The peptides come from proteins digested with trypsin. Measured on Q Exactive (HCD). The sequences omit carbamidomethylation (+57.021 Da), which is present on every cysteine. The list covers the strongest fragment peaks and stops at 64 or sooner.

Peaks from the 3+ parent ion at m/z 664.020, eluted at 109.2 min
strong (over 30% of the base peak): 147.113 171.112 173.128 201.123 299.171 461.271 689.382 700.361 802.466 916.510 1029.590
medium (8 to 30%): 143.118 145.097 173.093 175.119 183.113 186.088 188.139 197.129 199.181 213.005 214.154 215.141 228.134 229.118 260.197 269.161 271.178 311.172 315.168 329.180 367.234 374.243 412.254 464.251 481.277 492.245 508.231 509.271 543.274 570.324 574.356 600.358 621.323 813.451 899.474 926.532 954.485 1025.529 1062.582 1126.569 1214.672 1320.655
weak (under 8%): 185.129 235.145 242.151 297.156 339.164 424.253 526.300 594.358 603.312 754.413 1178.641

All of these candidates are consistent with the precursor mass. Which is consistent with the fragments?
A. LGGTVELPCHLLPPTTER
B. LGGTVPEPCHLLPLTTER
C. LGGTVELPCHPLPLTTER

A - LGGTVELPCHLLPPTTER. b and y ions that find a matching peak: 9 for A, 4 for B and 6 for C.

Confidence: almost certain
Fragment assignments: a2 (143.118) | b2 (171.112) | y1 (175.119) | b3 (228.134) | b4-H2O (311.172) | int. GGTV (315.168) | b4 (329.180) | int. LPCH (508.231) | y5 (603.312) | y6 (700.361) | y7 (813.451) | b17-H2O^2 (899.474) | y8 (926.532) | y11 (1320.655)
Another precursor seems to contribute: LGQLNIDISNIK [z=2] - y1 (147.113) | y2 (260.197) | b3 (299.171) | b4 (412.254) | y4 (461.271) | b5 (526.300) | y5 (574.356) | y6 (689.382) | b7 (754.413) | y7 (802.466) | y8 (916.510) | y9 (1029.590) | y11 (1214.672)